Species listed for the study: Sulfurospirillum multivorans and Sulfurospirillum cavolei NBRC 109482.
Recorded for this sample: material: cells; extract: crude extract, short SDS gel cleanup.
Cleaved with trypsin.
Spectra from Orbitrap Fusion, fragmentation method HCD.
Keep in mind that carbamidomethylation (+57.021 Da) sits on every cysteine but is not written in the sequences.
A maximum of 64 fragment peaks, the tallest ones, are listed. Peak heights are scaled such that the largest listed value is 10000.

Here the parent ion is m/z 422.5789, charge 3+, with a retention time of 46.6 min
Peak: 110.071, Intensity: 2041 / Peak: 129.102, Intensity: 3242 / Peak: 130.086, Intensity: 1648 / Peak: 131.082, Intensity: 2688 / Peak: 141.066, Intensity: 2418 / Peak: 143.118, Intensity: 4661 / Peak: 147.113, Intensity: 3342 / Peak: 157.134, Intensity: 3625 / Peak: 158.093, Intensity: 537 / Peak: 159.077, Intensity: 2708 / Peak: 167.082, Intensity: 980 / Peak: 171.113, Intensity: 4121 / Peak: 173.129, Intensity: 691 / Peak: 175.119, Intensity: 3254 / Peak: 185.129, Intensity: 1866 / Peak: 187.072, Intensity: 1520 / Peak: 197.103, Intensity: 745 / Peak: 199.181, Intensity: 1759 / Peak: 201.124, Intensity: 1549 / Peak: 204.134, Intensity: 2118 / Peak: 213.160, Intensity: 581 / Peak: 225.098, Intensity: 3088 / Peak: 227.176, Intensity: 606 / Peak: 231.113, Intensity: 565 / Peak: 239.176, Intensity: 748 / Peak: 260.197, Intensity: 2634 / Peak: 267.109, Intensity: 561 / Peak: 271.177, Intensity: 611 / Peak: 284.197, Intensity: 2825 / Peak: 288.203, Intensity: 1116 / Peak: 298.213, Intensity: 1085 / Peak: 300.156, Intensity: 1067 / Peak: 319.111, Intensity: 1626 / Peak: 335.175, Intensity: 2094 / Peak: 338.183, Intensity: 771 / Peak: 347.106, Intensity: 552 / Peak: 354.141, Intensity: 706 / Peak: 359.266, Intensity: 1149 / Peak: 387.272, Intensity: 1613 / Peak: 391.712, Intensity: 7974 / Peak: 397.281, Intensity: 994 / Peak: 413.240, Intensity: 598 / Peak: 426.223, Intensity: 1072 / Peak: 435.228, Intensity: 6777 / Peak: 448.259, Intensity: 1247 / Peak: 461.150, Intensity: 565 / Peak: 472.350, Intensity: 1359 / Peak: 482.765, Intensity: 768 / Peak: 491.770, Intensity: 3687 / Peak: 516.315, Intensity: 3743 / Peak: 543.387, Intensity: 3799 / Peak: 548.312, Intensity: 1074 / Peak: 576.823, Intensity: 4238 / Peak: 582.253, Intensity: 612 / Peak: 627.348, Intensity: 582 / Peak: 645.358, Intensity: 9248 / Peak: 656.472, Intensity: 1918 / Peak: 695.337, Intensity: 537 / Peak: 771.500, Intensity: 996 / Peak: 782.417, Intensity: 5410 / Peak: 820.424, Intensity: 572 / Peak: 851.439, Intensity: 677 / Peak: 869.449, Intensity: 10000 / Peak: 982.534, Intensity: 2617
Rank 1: LGLLSHEEVLR [99%]
Modified residues: none | Formula: C56H96N16O17 | Calculated monoisotopic mass: 1264.7139 Da | Precursor error: +0.7 ppm | Matched intensity: 65% | Source protein: 3-dehydroquinate synthase (aroB, A0AA86ANE4) | Organism: Sulfurospirillum multivorans | Measured neutral mass: 1264.715 Da | Residues whose order the peaks leave open: none
Interpreted peaks:
Peak: 110.071, Intensity: 2041 [Imm-H] / Peak: 129.102, Intensity: 3242 [?] / Peak: 130.086, Intensity: 1648 [?] / Peak: 131.082, Intensity: 2688 [?] / Peak: 141.066, Intensity: 2418 [?] / Peak: 143.118, Intensity: 4661 [a2] / Peak: 147.113, Intensity: 3342 [?] / Peak: 157.134, Intensity: 3625 [?] / Peak: 158.093, Intensity: 537 [y1-NH3] / Peak: 159.077, Intensity: 2708 [?] / Peak: 167.082, Intensity: 980 [?] / Peak: 171.113, Intensity: 4121 [b2] / Peak: 173.129, Intensity: 691 [LS-CO internal] / Peak: 175.119, Intensity: 3254 [y1] / Peak: 185.129, Intensity: 1866 [?] / Peak: 187.072, Intensity: 1520 [?] / Peak: 197.103, Intensity: 745 [SH-CO internal] / Peak: 199.181, Intensity: 1759 [LL-CO internal] / Peak: 201.124, Intensity: 1549 [LS internal] / Peak: 204.134, Intensity: 2118 [?] / Peak: 213.160, Intensity: 581 [VL internal] / Peak: 225.098, Intensity: 3088 [SH internal] / Peak: 227.176, Intensity: 606 [LL internal] / Peak: 231.113, Intensity: 565 [?] / Peak: 239.176, Intensity: 748 [?] / Peak: 260.197, Intensity: 2634 [?] / Peak: 267.109, Intensity: 561 [HE internal] / Peak: 271.177, Intensity: 611 [y2-NH3] / Peak: 284.197, Intensity: 2825 [b3] / Peak: 288.203, Intensity: 1116 [y2] / Peak: 298.213, Intensity: 1085 [?] / Peak: 300.156, Intensity: 1067 [?] / Peak: 319.111, Intensity: 1626 [?] / Peak: 335.175, Intensity: 2094 [?] / Peak: 338.183, Intensity: 771 [LSH internal] / Peak: 347.106, Intensity: 552 [?] / Peak: 354.141, Intensity: 706 [SHE internal] / Peak: 359.266, Intensity: 1149 [?] / Peak: 387.272, Intensity: 1613 [y3] / Peak: 391.712, Intensity: 7974 [y6²⁺] / Peak: 397.281, Intensity: 994 [b4] / Peak: 413.240, Intensity: 598 [?] / Peak: 426.223, Intensity: 1072 [y7-H2O²⁺] / Peak: 435.228, Intensity: 6777 [y7²⁺] / Peak: 448.259, Intensity: 1247 [?] / Peak: 461.150, Intensity: 565 [?] / Peak: 472.350, Intensity: 1359 [?] / Peak: 482.765, Intensity: 768 [y8-H2O²⁺] / Peak: 491.770, Intensity: 3687 [y8²⁺] / Peak: 516.315, Intensity: 3743 [y4] / Peak: 543.387, Intensity: 3799 [?] / Peak: 548.312, Intensity: 1074 [y9²⁺] / Peak: 576.823, Intensity: 4238 [y10²⁺] / Peak: 582.253, Intensity: 612 [?] / Peak: 627.348, Intensity: 582 [y5-H2O] / Peak: 645.358, Intensity: 9248 [y5] / Peak: 656.472, Intensity: 1918 [?] / Peak: 695.337, Intensity: 537 [?] / Peak: 771.500, Intensity: 996 [?] / Peak: 782.417, Intensity: 5410 [y6] / Peak: 820.424, Intensity: 572 [?] / Peak: 851.439, Intensity: 677 [y7-H2O] / Peak: 869.449, Intensity: 10000 [y7] / Peak: 982.534, Intensity: 2617 [y8]